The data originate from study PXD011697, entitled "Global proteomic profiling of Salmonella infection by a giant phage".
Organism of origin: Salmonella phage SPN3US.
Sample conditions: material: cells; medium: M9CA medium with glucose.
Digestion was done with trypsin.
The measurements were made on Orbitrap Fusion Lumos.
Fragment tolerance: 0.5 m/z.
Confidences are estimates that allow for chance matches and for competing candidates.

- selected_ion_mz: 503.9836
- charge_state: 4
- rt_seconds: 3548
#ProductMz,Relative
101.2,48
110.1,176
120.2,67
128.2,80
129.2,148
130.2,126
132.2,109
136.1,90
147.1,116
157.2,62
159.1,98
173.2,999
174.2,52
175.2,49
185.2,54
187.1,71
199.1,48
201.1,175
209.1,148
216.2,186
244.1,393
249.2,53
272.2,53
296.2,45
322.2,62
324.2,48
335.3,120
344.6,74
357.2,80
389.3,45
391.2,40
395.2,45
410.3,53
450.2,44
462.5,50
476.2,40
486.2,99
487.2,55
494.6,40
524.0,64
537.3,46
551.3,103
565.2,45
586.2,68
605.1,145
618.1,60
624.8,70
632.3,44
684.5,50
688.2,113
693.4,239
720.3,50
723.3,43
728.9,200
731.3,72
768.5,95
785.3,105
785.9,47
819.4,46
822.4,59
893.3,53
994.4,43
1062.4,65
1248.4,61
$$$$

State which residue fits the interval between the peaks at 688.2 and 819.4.
The two peaks differ by 131.2; this matches methionine (M), residue mass 131.0.

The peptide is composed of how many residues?
The peptide is 17 residues long.

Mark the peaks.
y1 +K 147.1 | y3 +GM 335.3 | y4 +D 450.2 | y5 +T 551.3 | y6 +H 688.2 | y7 +M 819.4 | y7²⁺ 410.3 | y9 +NE 1062.4 | y10 +W 1248.4 | y10²⁺ 624.8 | y11²⁺ +H 693.4 | y12²⁺ +A 728.9 | y12³⁺ 486.2 | y13²⁺ +I 785.3 | y15³⁺ +GW 605.1 | b2 +TV 201.1 | b8²⁺ 476.2 | y1-H2O 129.2 | a2 173.2 | immonium H 110.1 | immonium W 159.1

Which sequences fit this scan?
TVGWIAHWNEMHTDGMK
ID confidence: fairly confident
Other candidates: TVGWIAHWNEMHSEGMK (doubtful)
More than one sequence is compatible with the scan.

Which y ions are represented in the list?
y1, y3, y4, y5, y6, y7, y9, y10, y11, y12, y13 and y15.

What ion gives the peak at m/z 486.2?
At m/z 486.2: y12³⁺, corresponding to the last 12 residues (AHWNEMHTDGMK), charge 3+.